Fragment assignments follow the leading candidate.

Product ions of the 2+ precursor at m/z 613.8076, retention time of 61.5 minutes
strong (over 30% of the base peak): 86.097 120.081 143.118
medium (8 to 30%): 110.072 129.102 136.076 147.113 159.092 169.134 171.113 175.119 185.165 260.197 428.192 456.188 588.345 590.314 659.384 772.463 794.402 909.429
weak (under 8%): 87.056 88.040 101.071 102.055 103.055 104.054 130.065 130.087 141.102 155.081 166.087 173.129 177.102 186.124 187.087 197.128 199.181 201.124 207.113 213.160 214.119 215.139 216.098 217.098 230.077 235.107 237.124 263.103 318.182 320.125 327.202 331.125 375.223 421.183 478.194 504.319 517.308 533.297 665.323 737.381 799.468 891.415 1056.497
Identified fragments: 147.113 = y1 +K | 260.197 = y2 +L | 375.223 = y3 +D | 533.297 = y5 +GT | 590.314 = y6 +G | 737.381 = y7 +F | 794.402 = y8 +G | 909.429 = y9 +D | 1056.497 = y10 +F | 171.113 = b2 +GL | 318.182 = b3 +F | 129.102 = y1-18 | 130.087 = y1-17 | 891.415 = y9-18 | 143.118 = a2 | 216.098 = internal GGT | 235.107 = internal FD-28 | 263.103 = internal FD | 320.125 = internal FDG | 331.125 = internal GGTD | 86.097 = imm L/I | 88.040 = imm D | 120.081 = imm F
Putative peptide: GLFDGFGGTDLK (99%)
Theoretical neutral mass: 1225.5979 Da
Cleavages seen: 9 of 11
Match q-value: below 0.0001
Observed mass: 1225.601 Da
Residues the ladder does not order: G1-L2, G8-T9

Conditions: The digestion used trypsin. The fragments were produced by HCD.